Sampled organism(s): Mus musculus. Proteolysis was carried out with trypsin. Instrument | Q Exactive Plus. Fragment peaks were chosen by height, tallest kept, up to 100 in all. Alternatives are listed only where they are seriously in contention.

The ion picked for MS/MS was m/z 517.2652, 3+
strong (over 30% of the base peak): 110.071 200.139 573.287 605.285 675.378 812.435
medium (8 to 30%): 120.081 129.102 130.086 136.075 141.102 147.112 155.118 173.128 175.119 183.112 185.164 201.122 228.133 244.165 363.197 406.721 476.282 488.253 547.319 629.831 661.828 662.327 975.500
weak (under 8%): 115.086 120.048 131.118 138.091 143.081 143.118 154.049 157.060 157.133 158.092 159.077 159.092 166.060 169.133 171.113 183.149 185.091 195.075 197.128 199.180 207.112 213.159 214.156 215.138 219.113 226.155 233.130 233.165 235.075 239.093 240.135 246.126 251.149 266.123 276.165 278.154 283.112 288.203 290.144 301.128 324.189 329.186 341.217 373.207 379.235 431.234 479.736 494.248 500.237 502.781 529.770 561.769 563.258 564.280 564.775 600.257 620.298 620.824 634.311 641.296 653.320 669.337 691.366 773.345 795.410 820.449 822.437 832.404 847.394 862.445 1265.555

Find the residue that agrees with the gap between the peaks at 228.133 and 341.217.
A difference of 113.084 is observed; it matches leucine or isoleucine (L/I), residue mass 113.084.

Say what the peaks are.
y1 (175.119) | y2 (276.165) | y3 (363.197) | y4 (476.282) | y5 (547.319) | y6 (675.378) | y7 (812.435) | y7²⁺ (406.721) | y8 (975.500) | y8²⁺ (488.253) | y9²⁺ (561.769) | y10²⁺ (605.285) | y11²⁺ (661.828) | b2 (228.133) | b3 (341.217) | y1-NH3 (158.092) | y6-H2O²⁺ (329.186) | y7-NH3 (795.410) | y8-NH3²⁺ (479.736) | y9-CH4SO²⁺ (529.770) | y10-CH4SO²⁺ (573.287) | y11-CH4SO²⁺ (629.831) | y11-NH3²⁺ (653.320) | b3-NH3 (324.189) | a2 (200.139) | int LS-CO (173.128) | int LS-H2O (183.112) | int LS (201.122) | int SM[Oxidation] (235.075) | int HQ (266.123) | int YH (301.128) | int ALST (373.207) | H immonium (110.071) | Y immonium (136.075) | y11²⁺+i (662.327)

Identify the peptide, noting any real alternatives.
NLLSM[Oxidation]YHQALSTR
Certainty: almost certain
Alternative assignments: nothing close

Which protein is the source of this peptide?
Exocyst complex component 3 (Exoc3, Q6KAR6), residues 320 to 332.